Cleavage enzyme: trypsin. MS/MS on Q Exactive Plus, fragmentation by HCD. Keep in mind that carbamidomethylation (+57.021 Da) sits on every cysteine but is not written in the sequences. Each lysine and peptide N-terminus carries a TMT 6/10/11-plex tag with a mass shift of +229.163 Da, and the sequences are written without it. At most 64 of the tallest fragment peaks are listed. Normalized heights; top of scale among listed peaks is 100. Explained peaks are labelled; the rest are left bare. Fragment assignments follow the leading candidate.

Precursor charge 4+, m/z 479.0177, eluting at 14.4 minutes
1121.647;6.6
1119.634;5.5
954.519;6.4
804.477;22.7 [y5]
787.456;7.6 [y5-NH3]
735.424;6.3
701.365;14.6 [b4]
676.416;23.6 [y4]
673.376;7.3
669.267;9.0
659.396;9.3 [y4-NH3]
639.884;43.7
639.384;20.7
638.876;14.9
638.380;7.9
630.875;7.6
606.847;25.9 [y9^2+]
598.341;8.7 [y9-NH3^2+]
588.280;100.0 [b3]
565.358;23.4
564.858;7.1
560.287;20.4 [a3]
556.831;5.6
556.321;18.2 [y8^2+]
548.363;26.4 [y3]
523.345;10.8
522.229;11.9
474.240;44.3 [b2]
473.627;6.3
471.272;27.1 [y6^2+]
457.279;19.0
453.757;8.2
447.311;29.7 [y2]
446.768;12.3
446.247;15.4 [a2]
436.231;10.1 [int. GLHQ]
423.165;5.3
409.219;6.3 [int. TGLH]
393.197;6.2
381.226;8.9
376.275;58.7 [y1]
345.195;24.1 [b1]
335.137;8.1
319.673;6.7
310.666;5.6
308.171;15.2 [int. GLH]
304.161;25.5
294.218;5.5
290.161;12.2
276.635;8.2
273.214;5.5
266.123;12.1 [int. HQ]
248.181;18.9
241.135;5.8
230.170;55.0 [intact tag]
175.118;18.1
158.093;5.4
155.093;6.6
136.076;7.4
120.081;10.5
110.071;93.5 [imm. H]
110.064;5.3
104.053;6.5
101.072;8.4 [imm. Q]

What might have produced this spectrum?
- DENLTGLHQQTAK: 0.99

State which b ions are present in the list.
b1, b2, b3 and b4.